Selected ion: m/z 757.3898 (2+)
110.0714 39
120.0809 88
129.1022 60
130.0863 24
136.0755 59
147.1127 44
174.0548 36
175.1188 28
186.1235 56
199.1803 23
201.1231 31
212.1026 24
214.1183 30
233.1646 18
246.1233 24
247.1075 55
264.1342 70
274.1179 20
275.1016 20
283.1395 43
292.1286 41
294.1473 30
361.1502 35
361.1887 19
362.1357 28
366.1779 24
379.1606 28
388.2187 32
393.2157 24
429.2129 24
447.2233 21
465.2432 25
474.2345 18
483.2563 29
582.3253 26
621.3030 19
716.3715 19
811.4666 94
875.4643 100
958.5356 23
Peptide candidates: {"QYSLFPGQTVVM(+15.99)K": "99%"}
Theoretical neutral mass: 1512.7647 Da; Intensity explained: 67%; Bonds covered: 6 of 12; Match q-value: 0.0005; Neutral mass: 1512.765 Da; Residues the ladder does not order: Q1-Y2, L4-F5, P6-V10
Fragment ions: 120.0809 [immonium F], 129.1022 [y1-H2O+], 130.0863 [y1-NH3+], 136.0755 [immonium Y], 147.1127 [y1+], 201.1231 [internal-SL], 264.1342 [a2+], 274.1179 [b2-H2O+], 275.1016 [b2-NH3+], 283.1395 [internal-PGQ], 292.1286 [b2+], 294.1473 [y2+], 361.1502 [b3-H2O+], 362.1357 [b3-NH3+], 379.1606 [b3+], 393.2157 [y3+], 447.2233 [internal-TVVM(+15.99)], 474.2345 [b4-H2O+], 483.2563 [internal-PGQTV], 582.3253 [internal-PGQTVV], 621.3030 [b5-H2O+], 811.4666 [y8-CH4SO+], 875.4643 [y8+], 958.5356 [y9-CH4SO+]

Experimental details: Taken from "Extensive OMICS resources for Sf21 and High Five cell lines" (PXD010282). Species listed for the study: Spodoptera frugiperda and Trichoplusia ni. Experimental condition: strain: Sf21; material: cells; extract: tryptic peptides, high pH reversed-phase prefractionated; method: MaxQuant Andromeda peak list, HCD FTMS. Cleaved with trypsin. Charge deconvolution was applied to those fragments whose charge was readable.